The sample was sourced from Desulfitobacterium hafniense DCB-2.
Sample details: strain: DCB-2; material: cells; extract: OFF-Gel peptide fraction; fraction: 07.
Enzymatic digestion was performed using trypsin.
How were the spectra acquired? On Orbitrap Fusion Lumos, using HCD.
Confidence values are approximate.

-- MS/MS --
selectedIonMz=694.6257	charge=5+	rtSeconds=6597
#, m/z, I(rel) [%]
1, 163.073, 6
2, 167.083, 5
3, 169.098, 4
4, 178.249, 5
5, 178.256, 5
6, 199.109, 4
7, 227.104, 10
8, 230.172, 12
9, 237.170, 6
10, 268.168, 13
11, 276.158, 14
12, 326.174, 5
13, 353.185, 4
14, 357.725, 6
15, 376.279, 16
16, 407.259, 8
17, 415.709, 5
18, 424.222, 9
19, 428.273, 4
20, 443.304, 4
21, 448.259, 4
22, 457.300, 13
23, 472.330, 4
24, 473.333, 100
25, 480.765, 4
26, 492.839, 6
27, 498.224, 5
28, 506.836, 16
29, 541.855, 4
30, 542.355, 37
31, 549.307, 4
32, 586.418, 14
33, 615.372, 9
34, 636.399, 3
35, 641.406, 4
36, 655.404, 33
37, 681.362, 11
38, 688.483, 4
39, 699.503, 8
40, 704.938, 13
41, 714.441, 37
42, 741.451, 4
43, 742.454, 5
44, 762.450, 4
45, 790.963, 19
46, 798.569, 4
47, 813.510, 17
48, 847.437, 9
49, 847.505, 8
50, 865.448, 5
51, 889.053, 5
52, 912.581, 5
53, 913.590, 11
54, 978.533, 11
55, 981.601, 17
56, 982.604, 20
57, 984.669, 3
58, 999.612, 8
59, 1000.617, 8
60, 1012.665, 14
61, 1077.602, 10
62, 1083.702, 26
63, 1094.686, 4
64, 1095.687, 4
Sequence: [+229.1629]-K[+229.1629]TPGAVAPEVN[+0.9840]GLPPASITNPSLVIIPK[+229.1629] (98%)
Mods: a TMT 6/10/11-plex tag on the N-terminus, a TMT 6/10/11-plex tag on K1, deamidation on N11 and a TMT 6/10/11-plex tag on K28; Molecular formula: C151[13C]12H273N34[15N]3O44; Theoretical neutral mass: 3468.0576 Da; Matched intensity: 58%; Bonds covered: 14 of 27; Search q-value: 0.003; Protein match: 4Fe-4S ferredoxin iron-sulfur binding domain protein (Dhaf_3360, B8G2M8); Protein's organism: Desulfitobacterium hafniense; Residues the ladder does not order: K1-T2, P3-A5, P8-E9, P14-L23
Labelled peaks:
m/z 169.098: AP internal
m/z 199.109: TP internal
m/z 227.104: PE internal
m/z 230.172: whole tag
m/z 237.170: y2^2
m/z 268.168: VAP internal
m/z 326.174: PEV internal
m/z 353.185: PPAS internal
m/z 376.279: y1
m/z 457.300: b5^2
m/z 473.333: y2
m/z 498.224: PEVN[+0.9840]G internal
m/z 506.836: b6^2
m/z 542.355: b7^2
m/z 586.418: y3
m/z 655.404: b9^2
m/z 688.483: b2
m/z 699.503: y4
m/z 704.938: b10^2
m/z 762.450: b11^2
m/z 790.963: b12^2
m/z 798.569: y5
m/z 847.505: b13^2
m/z 913.590: b5
m/z 984.669: a6
m/z 1012.665: b6
m/z 1083.702: b7